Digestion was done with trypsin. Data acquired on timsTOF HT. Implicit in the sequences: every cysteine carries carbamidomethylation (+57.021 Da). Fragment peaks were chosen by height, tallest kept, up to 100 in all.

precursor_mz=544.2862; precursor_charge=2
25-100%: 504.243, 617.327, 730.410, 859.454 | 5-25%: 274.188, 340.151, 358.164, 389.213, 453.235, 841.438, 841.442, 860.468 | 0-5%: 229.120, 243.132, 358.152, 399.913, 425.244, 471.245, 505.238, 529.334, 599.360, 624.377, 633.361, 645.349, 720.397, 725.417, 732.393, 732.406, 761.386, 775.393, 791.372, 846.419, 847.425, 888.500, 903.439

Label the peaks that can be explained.
274.19 is y2+ +VR | 389.21 is y3+ +D | 504.24 is y4+ +D | 617.33 is y5+ +I | 730.41 is y6+ +L | 859.45 is y7+ +E | 229.12 is b2+ +EV | 358.16 is b3+ +E | 471.25 is b4+ +L | 841.44 is y7-H2O+ | 340.15 is b3-H2O+ | 453.24 is b4-H2O+

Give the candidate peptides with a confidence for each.
EVELIDDVR, very strong

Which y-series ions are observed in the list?
y2, y3, y4, y5, y6 and y7.

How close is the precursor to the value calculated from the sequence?
By calculation the m/z is 544.2851, which means an error of +2.0 ppm.

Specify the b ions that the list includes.
b2, b3 and b4.

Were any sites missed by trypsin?
Zero.